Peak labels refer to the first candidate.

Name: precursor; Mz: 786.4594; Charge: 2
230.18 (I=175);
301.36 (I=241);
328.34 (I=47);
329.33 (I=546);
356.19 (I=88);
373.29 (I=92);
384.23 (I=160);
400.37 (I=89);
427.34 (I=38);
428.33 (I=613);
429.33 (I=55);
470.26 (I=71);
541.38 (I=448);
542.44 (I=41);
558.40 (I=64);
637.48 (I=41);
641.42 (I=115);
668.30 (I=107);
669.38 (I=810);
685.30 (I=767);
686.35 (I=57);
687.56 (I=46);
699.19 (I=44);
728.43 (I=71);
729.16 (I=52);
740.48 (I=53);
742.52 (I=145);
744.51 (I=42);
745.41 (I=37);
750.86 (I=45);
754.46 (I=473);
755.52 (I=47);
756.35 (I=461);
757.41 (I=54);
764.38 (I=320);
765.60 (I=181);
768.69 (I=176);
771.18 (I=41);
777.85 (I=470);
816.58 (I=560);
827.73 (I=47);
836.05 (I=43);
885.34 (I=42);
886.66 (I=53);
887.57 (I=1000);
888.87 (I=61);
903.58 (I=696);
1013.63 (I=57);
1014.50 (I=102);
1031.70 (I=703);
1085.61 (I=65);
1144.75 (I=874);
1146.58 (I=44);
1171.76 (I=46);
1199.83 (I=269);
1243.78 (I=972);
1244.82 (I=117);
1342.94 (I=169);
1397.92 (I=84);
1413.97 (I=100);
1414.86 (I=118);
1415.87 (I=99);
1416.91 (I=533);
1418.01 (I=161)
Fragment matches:
m/z 887.57: b6
m/z 1243.78: y11
m/z 1144.75: y10
m/z 669.38: b4
m/z 685.30: y6
m/z 1031.70: y9
m/z 903.58: y8
m/z 428.33: b2
m/z 816.58: b5
m/z 329.33: b1
m/z 777.85: p-18(2+)
m/z 756.35: y7
m/z 541.38: b3
m/z 1199.83: b9
m/z 301.36: a1
m/z 1244.82: y11 iso1
m/z 641.42: a4
m/z 668.30: y6-17
m/z 1014.50: y9-17
m/z 373.29: y3
m/z 400.37: a2
m/z 356.19: y3-17
m/z 1397.92: b11
m/z 470.26: y4-17
m/z 1085.61: b8
m/z 686.35: y6 iso1
m/z 1013.63: y9-18
m/z 429.33: b2 iso1
m/z 757.41: y7 iso1
m/z 1171.76: a9
m/z 542.44: b3 iso1
Match: (tmt)-VVLQFAPTNPTR
Match probability: 99%
Modified residues: a TMT 6/10/11-plex tag on the N-terminus
Formula: C69[13C]4H119N18[15N]O19
Monoisotopic mass: 1570.9034 Da
Intensity explained: 74%
From protein: Actin-binding protein F (PAPYR_115, A0ABQ8UXR4)

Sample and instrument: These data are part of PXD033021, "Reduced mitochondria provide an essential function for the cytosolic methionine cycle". The sample under study is from Paratrimastix pyriformis. The sample: material: cells; tmt channels: differential centrifugation subcellular fractions (LOPIT). The peptides come from proteins digested with trypsin. Spectra were recorded on Orbitrap Fusion using CID fragmentation. Fragments were measured at unit resolution, so match them within 0.5 m/z.